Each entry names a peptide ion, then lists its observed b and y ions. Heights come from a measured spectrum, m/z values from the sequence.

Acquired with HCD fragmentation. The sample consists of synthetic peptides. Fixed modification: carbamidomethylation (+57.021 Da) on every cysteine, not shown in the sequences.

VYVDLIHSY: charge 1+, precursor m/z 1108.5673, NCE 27
182.081|2 <y1>
263.139|65 <b2>
269.113|20 <y2>
362.207|20 <b3>
406.172|1000 <y3>
477.234|155 <b4>
519.256|175 <y4>
590.318|374 <b5>
632.340|99 <y5>
703.403|216 <b6>
747.367|94 <y6>
840.461|418 <b7>
846.436|47 <y7>
927.493|281 <b8>
1009.499|16 <y8>

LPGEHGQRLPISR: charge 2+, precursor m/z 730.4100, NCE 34
175.119|538 <y1>
211.144|89 <b2>
262.151|112 <y2>
268.166|29 <b3>
375.235|20 <y3>
397.208|65 <b4>
435.269|11 <y7^2>
438.228|67 <b8^2>
463.780|40 <y8^2>
472.288|321 <y4>
494.770|37 <b9^2>
532.310|1000 <y9^2>
534.267|84 <b5>
543.296|131 <b10^2>
585.372|182 <y5>
591.289|35 <b6>
596.831|60 <y10^2>
599.838|85 <b11^2>
625.342|220 <y11^2>
643.354|43 <b12^2>
673.868|549 <y12^2>
719.347|46 <b7>
741.473|18 <y6>
869.532|18 <y7>
875.448|131 <b8>
926.553|42 <y8>
988.532|93 <b9>
1063.612|14 <y9>
1085.585|16 <b10>
1198.669|32 <b11>
1249.676|30 <y11>
1285.701|85 <b12>

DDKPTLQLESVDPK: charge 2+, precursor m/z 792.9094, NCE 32
147.113|87 <y1>
231.061|12 <b2>
244.166|1000 <y2>
359.156|17 <b3>
359.193|34 <y3>
399.703|2 <b7^2>
456.209|15 <b4>
458.261|8 <y4>
520.767|1 <b9^2>
545.293|50 <y5>
557.257|14 <b5>
613.835|29 <y11^2>
670.341|33 <b6>
674.336|32 <y6>
677.882|25 <y12^2>
735.396|10 <y13^2>
787.420|37 <y7>
798.399|22 <b7>
911.483|14 <b8>
915.478|27 <y8>
1028.562|20 <y9>
1040.526|12 <b9>
1127.558|8 <b10>
1129.610|23 <y10>
1226.663|149 <y11>
1341.653|70 <b12>

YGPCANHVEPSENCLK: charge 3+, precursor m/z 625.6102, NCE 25
147.113|31 <y1>
221.092|193 <b2>
400.661|148 <b7^2>
424.203|394 <y7^2>
450.195|181 <b8^2>
488.724|17 <y8^2>
514.716|370 <b9^2>
534.270|38 <y4>
549.213|14 <b5>
606.788|44 <y10^2>
663.313|11 <y5>
663.809|64 <y11^2>
699.328|153 <y12^2>
750.345|43 <y6>
779.343|214 <y13^2>
800.314|105 <b7>
827.869|915 <y14^2>
847.398|790 <y7>
856.380|1000 <y15^2>
899.383|15 <b8>
976.440|345 <y8>
1028.425|100 <b9>
1075.509|72 <y9>

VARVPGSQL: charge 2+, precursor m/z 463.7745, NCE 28
132.102|427 <y1>
171.113|115 <b2>
213.645|33 <b4^2>
260.160|68 <y2>
262.171|79 <b5^2>
290.682|194 <b6^2>
327.214|638 <b3>
334.198|217 <b7^2>
347.193|22 <y3>
398.227|97 <b8^2>
426.282|707 <b4>
501.267|211 <y5>
523.335|68 <b5>
580.357|956 <b6>
600.335|28 <y6>
667.389|1000 <b7>
756.436|146 <y7>
795.447|665 <b8>
827.473|169 <y8>

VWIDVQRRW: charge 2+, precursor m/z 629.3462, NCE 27
205.097|119 <y1>
286.155|428 <b2>
361.198|56 <y2>
372.717|1000 <y5^2>
399.239|28 <b3>
430.230|45 <y6^2>
486.772|82 <y7^2>
514.266|72 <b4>
527.301|319 <b8^2>
579.812|129 <y8^2>
744.426|51 <y5>
859.453|48 <y6>
897.494|44 <b7>
972.537|37 <y7>

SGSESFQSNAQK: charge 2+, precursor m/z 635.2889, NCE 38
145.061|640 <b2>
147.113|372 <y1>
232.093|491 <b3>
275.171|251 <y2>
346.208|442 <y3>
361.135|106 <b4>
448.167|72 <b5>
460.251|276 <y4>
547.283|1000 <y5>
675.342|597 <y6>
822.410|635 <y7>
909.442|877 <y8>
1038.485|149 <y9>
1125.517|71 <y10>

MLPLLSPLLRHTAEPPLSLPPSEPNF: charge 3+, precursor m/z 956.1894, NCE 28
166.086|14 <y1>
245.132|94 <b2>
280.129|170 <y2>
342.185|62 <b3>
377.182|900 <y3>
455.269|65 <b4>
568.353|44 <b5>
655.385|31 <b6>
686.910|12 <b12^2>
690.309|66 <y6>
786.950|69 <b14^2>
787.362|1000 <y7>
835.477|104 <b15^2>
884.003|21 <b16^2>
940.545|76 <b17^2>
984.061|152 <b18^2>
1040.603|171 <b19^2>
1089.129|25 <b20^2>
1134.707|12 <b10>
1245.693|81 <b23^2>
1271.766|20 <b11>
1294.668|60 <y12>
1311.718|43 <y24^2>
1372.813|16 <b12>
1443.850|30 <b13>
1572.893|270 <b14>

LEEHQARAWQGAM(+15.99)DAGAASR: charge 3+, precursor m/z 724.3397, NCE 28
175.119|116 <y1>
243.134|423 <b2>
262.151|46 <y2>
333.188|50 <y3>
372.177|104 <b3>
397.677|124 <y8^2>
432.720|122 <b7^2>
433.195|41 <y9^2>
461.247|429 <y5>
468.238|136 <b8^2>
509.235|367 <b4>
525.735|110 <y11^2>
532.284|709 <y6>
561.278|345 <b9^2>
618.775|37 <y12^2>
625.307|1000 <b10^2>
637.294|357 <b5>
647.311|532 <y7>
653.818|491 <b11^2>
689.337|516 <b12^2>
708.331|115 <b6>
732.344|250 <y14^2>
762.854|235 <b13^2>
767.863|800 <y15^2>
794.346|405 <y8>
820.368|516 <b14^2>
831.892|965 <y16^2>
855.886|208 <b15^2>
864.432|47 <b7>
865.383|144 <y9>
900.421|568 <y17^2>
919.916|57 <b17^2>
922.405|736 <y10>
935.469|150 <b8>
964.943|525 <y18^2>
1029.464|59 <y19^2>
1050.463|197 <y11>
1121.549|160 <b9>
1249.607|85 <b10>

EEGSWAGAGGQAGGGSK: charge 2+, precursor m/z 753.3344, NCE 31
147.113|15 <y1>
234.145|15 <y2>
259.092|63 <b2>
291.166|25 <y3>
316.114|50 <b3>
348.188|55 <y4>
403.146|61 <b4>
405.209|148 <y5>
476.246|115 <y6>
552.265|31 <y13^2>
589.225|19 <b5>
604.305|27 <y7>
660.262|27 <b6>
661.326|104 <y8>
717.284|9 <b7>
718.348|411 <y9>
788.321|12 <b8>
789.385|207 <y10>
846.406|1000 <y11>
917.444|702 <y12>
1103.523|178 <y13>
1190.555|29 <y14>
1247.576|69 <y15>